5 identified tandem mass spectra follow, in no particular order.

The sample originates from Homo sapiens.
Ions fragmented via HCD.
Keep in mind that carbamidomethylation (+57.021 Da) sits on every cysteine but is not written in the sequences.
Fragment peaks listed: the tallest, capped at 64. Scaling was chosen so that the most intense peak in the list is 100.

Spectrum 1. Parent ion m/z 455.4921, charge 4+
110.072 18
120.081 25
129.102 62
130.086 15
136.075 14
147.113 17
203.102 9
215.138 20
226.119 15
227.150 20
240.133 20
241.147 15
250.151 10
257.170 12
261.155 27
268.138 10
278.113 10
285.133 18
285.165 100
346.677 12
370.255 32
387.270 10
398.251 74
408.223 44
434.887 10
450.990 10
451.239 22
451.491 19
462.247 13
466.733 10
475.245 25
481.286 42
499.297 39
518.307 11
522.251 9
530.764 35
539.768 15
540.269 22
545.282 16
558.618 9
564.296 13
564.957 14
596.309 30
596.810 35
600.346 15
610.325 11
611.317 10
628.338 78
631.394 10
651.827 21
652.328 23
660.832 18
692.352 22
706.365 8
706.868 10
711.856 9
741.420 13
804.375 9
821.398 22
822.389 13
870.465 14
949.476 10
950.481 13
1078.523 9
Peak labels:
- 285.165: b2+
- 628.338: b5+
- 398.251: b3+
- 129.102: y1-H2O+
- 408.223: y3+
- 481.286: b4-H2O+
- 499.297: b4+
- 596.810: y9++ 13C
- 530.764: y8-H2O++
- 370.255: a3+
- 596.309: y9++
- 261.155: y2+
- 120.081: imm. F
- 475.245: y7++
- 652.328: y10-NH3++
- 821.398: y6+
- 692.352: y5+
- 451.239: prec-NH3++++
- 651.827: y10-H2O++
- 215.138: int(LT)
- 451.491: prec-NH3++++ 13C
- 660.832: y10++
- 285.133: int(FH)
- 110.072: imm. H
- 147.113: y1+
- 545.282: y4+
- 600.346: a5+
- 539.768: y8++
- 241.147: b4-H2O++
- 130.086: y1-NH3+
- 870.465: b7+
- 564.296: b9++
- 741.420: b6+
- 346.677: y5++
- 257.170: a2+
- 610.325: b5-H2O+
- 706.868: b11++ 13C
- 466.733: y7-NH3++
- 949.476: y7+
- 250.151: b4++
- 450.990: prec-H2O++++
- 268.138: b2-NH3+
- 611.317: b5-NH3+
- 1078.523: y8+
- 804.375: y6-NH3+
- 706.365: b11++
Sequences that fit:
1) RQLTELEKEFHFNK: 0.99
Intensity explained: 83%
Protein match: Homeobox protein Hox-B1 (HOXB1, P14653)
Residues: 213-226
Precursor neutral mass: 1817.939 Da
Order taken from the database: R1-Q2

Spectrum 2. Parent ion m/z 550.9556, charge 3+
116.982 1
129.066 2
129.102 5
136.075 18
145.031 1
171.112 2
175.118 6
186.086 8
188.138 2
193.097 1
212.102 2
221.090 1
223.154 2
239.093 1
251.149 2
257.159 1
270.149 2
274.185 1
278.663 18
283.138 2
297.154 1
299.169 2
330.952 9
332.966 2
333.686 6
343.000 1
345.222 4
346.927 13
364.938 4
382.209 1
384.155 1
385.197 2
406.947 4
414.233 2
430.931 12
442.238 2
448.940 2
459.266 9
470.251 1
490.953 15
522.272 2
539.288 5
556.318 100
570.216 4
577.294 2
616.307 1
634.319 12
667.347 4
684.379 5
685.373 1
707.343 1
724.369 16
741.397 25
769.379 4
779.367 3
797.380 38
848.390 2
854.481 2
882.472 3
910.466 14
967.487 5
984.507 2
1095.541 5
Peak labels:
- 556.318: y5+
- 797.380: b7+
- 741.397: y7+
- 278.663: y5++
- 136.075: imm. Y
- 724.369: y7-NH3+
- 910.466: b8+
- 634.319: b6+
- 459.266: y4+
- 186.086: int(GQ)
- 175.118: y1+
- 539.288: y5-NH3+
- 967.487: b9+
- 684.379: y6+
- 1095.541: b10+
- 345.222: y3+
- 667.347: y6-NH3+
- 769.379: a7+
- 882.472: a8+
- 779.367: b7-H2O+
- 270.149: y5-NH3++
- 283.138: int(GQP)
- 442.238: y4-NH3+
- 212.102: int(PN)
- 171.112: int(LG)
- 414.233: b4+
- 854.481: y8+
- 299.169: int(LGQ)
- 577.294: b5+
- 274.185: y2+
- 616.307: b6-H2O+
- 221.090: int(YG)
- 384.155: int(YGY)
- 382.209: int(PNAV)
- 193.097: int(YG-CO)
- 257.159: y2-NH3+
Sequences that fit:
1) KVGEYGYLGQPNAVR: 0.99
Intensity explained: 77%
Protein match: Homeobox protein Hox-A1 (HOXA1, P49639)
Residues: 219-233
Precursor neutral mass: 1649.845 Da
Order taken from the database: K1-E4

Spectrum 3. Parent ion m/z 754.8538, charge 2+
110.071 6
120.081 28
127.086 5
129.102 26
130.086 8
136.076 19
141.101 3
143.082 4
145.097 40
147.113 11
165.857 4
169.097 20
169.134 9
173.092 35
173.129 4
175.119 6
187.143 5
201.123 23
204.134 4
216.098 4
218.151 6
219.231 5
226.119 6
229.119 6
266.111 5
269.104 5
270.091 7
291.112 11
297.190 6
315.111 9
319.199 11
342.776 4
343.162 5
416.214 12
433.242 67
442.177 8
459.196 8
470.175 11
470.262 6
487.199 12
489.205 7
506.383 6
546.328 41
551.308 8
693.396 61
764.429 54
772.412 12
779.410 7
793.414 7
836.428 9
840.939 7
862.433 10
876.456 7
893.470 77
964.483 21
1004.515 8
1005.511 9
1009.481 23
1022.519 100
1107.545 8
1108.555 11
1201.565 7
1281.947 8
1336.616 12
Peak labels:
- 1022.519: y9+
- 893.470: y8+
- 433.242: y4+
- 693.396: y6+
- 764.429: y7+
- 546.328: y5+
- 145.097: int(TA-CO)
- 173.092: int(TA)
- 120.081: imm. F
- 129.102: y1-H2O+
- 201.123: y2-NH3+
- 487.199: b4+
- 416.214: y4-NH3+
- 319.199: y3+
- 470.175: b4-NH3+
- 147.113: y1+
- 1005.511: y9-H2O+ 13C
- 1004.515: y9-H2O+
- 130.086: y1-NH3+
- 876.456: y8-NH3+
- 218.151: y2+
- 229.119: int(VE)
- 343.162: int(NVE)
- 216.098: int(NT)
Sequences that fit:
1) [Acetyl]-ACNVEEAFINTAK: 0.99
Intensity explained: 67%
Protein match: Ras-related protein Rab-2B (RAB2B, Q8WUD1)
Residues: 153-165
Precursor neutral mass: 1507.693 Da
Order taken from the database: A1-V4

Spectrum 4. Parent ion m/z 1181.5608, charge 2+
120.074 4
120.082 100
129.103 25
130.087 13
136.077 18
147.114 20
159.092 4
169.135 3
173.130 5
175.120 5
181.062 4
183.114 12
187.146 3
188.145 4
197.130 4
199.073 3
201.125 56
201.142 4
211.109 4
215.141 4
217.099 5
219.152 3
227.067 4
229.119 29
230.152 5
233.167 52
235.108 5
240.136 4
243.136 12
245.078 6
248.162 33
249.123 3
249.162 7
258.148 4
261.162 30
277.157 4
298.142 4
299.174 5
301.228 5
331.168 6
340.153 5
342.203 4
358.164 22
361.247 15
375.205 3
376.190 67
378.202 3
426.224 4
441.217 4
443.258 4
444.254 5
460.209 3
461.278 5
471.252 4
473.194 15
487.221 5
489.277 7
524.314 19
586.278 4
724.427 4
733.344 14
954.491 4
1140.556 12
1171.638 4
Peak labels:
- 120.082: imm. F
- 376.190: b3+
- 201.125: int(SL)
- 233.167: a2+
- 248.162: y2+
- 261.162: b2+
- 229.119: int(LD)
- 129.103: y1-H2O+
- 358.164: int(DLE)
- 147.114: y1+
- 524.314: y4+
- 136.077: imm. Y
- 473.194: int(DLED)
- 361.247: y3+
- 733.344: b6+
- 130.087: y1-NH3+
- 183.114: int(SL-H2O)
- 1140.556: y10+
- 243.136: int(LE)
- 249.162: int(LY-CO)
- 489.277: b4+
- 245.078: int(ED)
- 340.153: int(DLE-H2O)
- 230.152: y2-H2O+
- 173.130: int(SL-CO)
- 461.278: a4+
- 342.203: int(LDL)
- 215.141: int(IT)
- 471.252: int(LDLE)
- 197.130: int(IT-H2O)
- 954.491: y8+
- 724.427: y6+
- 277.157: int(LY)
- 227.067: int(ED-H2O)
- 187.146: int(IT-CO)
Sequences that fit:
1) FLDLEDINDFGEDDSLYITK: 0.99
Intensity explained: 84%
Protein match: Follistatin-related protein 4 (FSTL4, Q6MZW2)
Residues: 291-310
Precursor neutral mass: 2361.107 Da
Order taken from the database: F1-L2, E5-D6, I7-F10, G11-E12, S15-L16

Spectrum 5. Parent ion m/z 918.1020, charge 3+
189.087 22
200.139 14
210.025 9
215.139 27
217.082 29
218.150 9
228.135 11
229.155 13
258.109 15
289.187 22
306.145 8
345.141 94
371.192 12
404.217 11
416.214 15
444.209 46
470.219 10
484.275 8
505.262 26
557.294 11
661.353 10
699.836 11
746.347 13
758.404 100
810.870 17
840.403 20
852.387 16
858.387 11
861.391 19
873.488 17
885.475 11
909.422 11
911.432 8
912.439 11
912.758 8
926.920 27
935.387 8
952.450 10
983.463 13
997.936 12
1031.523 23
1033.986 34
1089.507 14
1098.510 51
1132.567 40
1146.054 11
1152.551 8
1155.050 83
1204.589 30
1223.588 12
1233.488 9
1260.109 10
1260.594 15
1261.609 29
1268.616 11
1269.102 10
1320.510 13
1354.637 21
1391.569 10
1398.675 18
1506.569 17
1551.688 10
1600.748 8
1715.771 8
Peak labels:
- 758.404: y8+
- 345.141: b3+
- 1155.050: y21++
- 1098.510: y20++
- 444.209: b4+
- 1132.567: y11+
- 1033.986: y19++
- 1204.589: y22++
- 217.082: b2+
- 1261.609: y12+
- 215.139: int(TL)
- 926.920: y17++
- 505.262: y5+
- 1031.523: y10+
- 289.187: y3+
- 189.087: a2+
- 1354.637: b12+
- 861.391: b15++
- 1398.675: y13+
- 810.870: b14++
- 852.387: b15-H2O++
- 258.109: int(EQ)
- 416.214: a4+
- 1089.507: y20-H2O++
- 200.139: y2-H2O+
- 983.463: y18++
- 746.347: b13++
- 371.192: y8-NH3++
- 1223.588: b11+
- 228.135: int(QV)
- 557.294: b5+
- 1268.616: y23++
- 909.422: b16-NH3++
- 404.217: y4+
- 1146.054: y21-H2O++
- 858.387: y16++
- 699.836: y13++
- 661.353: y7+
- 1260.109: y23-NH3++
- 218.150: y2+
- 1715.771: y16+
- 1152.551: b10+
- 1600.748: y15+
Sequences that fit:
1) SEQVLETLHDAMHETLCPGVTDAAK: 0.99
Intensity explained: 81%
Protein match: Collagen alpha-3(VI) chain (COL6A3, P12111)
Residues: 1809-1833
Precursor neutral mass: 2751.284 Da
Order taken from the database: S1-E2, L16-C17, G19-V20, A24-K25